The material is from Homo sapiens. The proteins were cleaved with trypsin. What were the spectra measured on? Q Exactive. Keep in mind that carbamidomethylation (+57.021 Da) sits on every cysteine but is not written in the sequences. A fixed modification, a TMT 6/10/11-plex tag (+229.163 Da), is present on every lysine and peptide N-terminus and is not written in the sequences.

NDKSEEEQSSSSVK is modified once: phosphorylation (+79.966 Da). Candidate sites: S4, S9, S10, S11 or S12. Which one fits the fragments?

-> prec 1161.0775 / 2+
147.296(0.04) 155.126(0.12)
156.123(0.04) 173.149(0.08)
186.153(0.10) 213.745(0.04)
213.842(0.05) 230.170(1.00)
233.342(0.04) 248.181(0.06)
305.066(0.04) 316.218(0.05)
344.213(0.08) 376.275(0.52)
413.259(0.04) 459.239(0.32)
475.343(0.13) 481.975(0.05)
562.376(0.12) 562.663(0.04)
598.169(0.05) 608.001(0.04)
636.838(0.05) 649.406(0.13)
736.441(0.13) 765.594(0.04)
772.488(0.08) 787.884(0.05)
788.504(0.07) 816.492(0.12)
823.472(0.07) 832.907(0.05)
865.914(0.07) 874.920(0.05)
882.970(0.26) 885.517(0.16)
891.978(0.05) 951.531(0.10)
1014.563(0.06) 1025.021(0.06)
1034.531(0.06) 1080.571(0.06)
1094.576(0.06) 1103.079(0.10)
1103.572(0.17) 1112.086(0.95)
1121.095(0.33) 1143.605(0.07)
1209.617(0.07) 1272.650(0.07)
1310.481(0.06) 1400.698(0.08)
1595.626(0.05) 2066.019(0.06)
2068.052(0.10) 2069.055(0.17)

Modified at S4: NDKS(ph)EEEQSSSSVK. Ion evidence (y6 at 823.472, y7 at 951.531 and y9 at 1209.617) fits S4, not S9. Ion evidence (y5 at 736.441, y6 at 823.472 and y7 at 951.531) fits S4, not S10. A modification at S4 accounts for y4 at 649.406, y5 at 736.441 and y7 at 951.531, whereas one at S11 does not.

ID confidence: 0.99
Peak labels:
cleaved tag 230.170
parent-H3PO4++ 1112.086
y1 376.275
b2 459.239
y12-H3PO4++ 882.970
b4-H3PO4 885.517
y2 475.343
y5 736.441
y4 649.406
y3 562.376
b3 816.492
y7 951.531
b1 344.213
b8-H3PO4 1400.698
y6 823.472
y9 1209.617
b6-H3PO4 1143.605
a3 788.504
b7-H3PO4 1272.650
y8 1080.571
b5-H3PO4 1014.563
a1 316.218
b12-H3PO4++ 874.920
b10-H3PO4++ 787.884